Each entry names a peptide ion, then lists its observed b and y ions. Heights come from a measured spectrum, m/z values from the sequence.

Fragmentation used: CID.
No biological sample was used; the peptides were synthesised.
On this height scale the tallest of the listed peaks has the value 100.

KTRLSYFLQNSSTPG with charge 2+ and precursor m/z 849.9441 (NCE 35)
peak 274.140 / 2 "y3"
peak 386.251 / 1 "b3"
peak 499.335 / 2 "b4"
peak 562.247 / 1 "y6"
peak 569.324 / 3 "b9^2"
peak 586.367 / 2 "b5"
peak 626.346 / 4 "b10^2"
peak 669.862 / 8 "b11^2"
peak 690.305 / 8 "y7"
peak 713.378 / 8 "b12^2"
peak 735.373 / 2 "y13^2"
peak 749.430 / 15 "b6"
peak 763.902 / 100 "b13^2"
peak 785.897 / 2 "y14^2"
peak 803.389 / 5 "y8"
peak 812.428 / 5 "b14^2"
peak 896.499 / 10 "b7"
peak 950.458 / 1 "y9"
peak 1009.583 / 15 "b8"
peak 1137.641 / 12 "b9"
peak 1251.684 / 4 "b10"
peak 1338.716 / 3 "b11"
peak 1425.749 / 3 "b12"
peak 1526.796 / 8 "b13"
peak 1570.786 / 1 "y14"

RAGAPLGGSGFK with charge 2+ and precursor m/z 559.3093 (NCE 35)
peak 228.146 / 3 "b2"
peak 276.642 / 1 "y6^2"
peak 285.167 / 4 "b3"
peak 294.181 / 17 "y2"
peak 312.185 / 6 "b7^2"
peak 340.696 / 10 "b8^2"
peak 351.203 / 21 "y3"
peak 356.204 / 29 "b4"
peak 381.711 / 1 "y8^2"
peak 384.212 / 4 "b9^2"
peak 412.722 / 6 "b10^2"
peak 438.235 / 13 "y4"
peak 453.257 / 3 "b5"
peak 486.257 / 8 "b11^2"
peak 495.256 / 13 "y5"
peak 552.278 / 29 "y6"
peak 566.341 / 22 "b6"
peak 623.362 / 19 "b7"
peak 665.362 / 4 "y7"
peak 680.384 / 26 "b8"
peak 762.414 / 30 "y8"
peak 767.416 / 29 "b9"
peak 824.437 / 100 "b10"
peak 833.452 / 3 "y9"
peak 890.473 / 9 "y10"
peak 961.510 / 21 "y11"
peak 971.506 / 96 "b11"

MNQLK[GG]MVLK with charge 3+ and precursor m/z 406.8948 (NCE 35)
peak 147.113 / 15 "y1"
peak 180.136 / 1 "y3^2"
peak 246.091 / 14 "b2"
peak 260.197 / 28 "y2"
peak 359.265 / 31 "y3"
peak 365.189 / 23 "b5^2"
peak 366.725 / 80 "y5^2"
peak 374.149 / 28 "b3"
peak 423.267 / 20 "y6^2"
peak 430.710 / 6 "b6^2"
peak 480.244 / 16 "b7^2"
peak 487.233 / 56 "b4"
peak 490.306 / 100 "y4"
peak 536.786 / 11 "b8^2"
peak 544.318 / 68 "y8^2"
peak 729.371 / 5 "b5"
peak 732.444 / 5 "y5"
peak 845.528 / 3 "y6"
peak 860.412 / 2 "b6"
peak 959.480 / 2 "b7"

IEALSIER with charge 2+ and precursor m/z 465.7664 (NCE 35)
peak 175.119 / 1 "y1"
peak 243.134 / 45 "b2"
peak 304.162 / 3 "y2"
peak 314.171 / 15 "b3"
peak 409.224 / 2 "y7^2"
peak 417.246 / 7 "y3"
peak 427.255 / 13 "b4"
peak 504.278 / 30 "y4"
peak 514.287 / 2 "b5"
peak 617.362 / 16 "y5"
peak 627.371 / 1 "b6"
peak 688.399 / 100 "y6"
peak 817.441 / 8 "y7"

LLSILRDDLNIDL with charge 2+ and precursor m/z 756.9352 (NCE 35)
peak 227.175 / 2 "b2"
peak 247.129 / 5 "y2"
peak 314.207 / 2 "b3"
peak 360.213 / 4 "y3"
peak 427.292 / 2 "b4"
peak 474.256 / 5 "y4"
peak 487.251 / 2 "y8^2"
peak 520.311 / 1 "b9^2"
peak 540.376 / 3 "b5"
peak 577.332 / 33 "b10^2"
peak 587.340 / 5 "y5"
peak 600.335 / 3 "y10^2"
peak 633.874 / 63 "b11^2"
peak 643.851 / 6 "y11^2"
peak 691.388 / 100 "b12^2"
peak 696.477 / 9 "b6"
peak 700.393 / 10 "y12^2"
peak 702.367 / 3 "y6"
peak 811.504 / 3 "b7"
peak 817.394 / 2 "y7"
peak 926.531 / 13 "b8"
peak 973.495 / 8 "y8"
peak 1039.615 / 22 "b9"
peak 1086.579 / 5 "y9"
peak 1153.658 / 30 "b10"
peak 1199.663 / 1 "y10"
peak 1266.742 / 18 "b11"
peak 1286.695 / 6 "y11"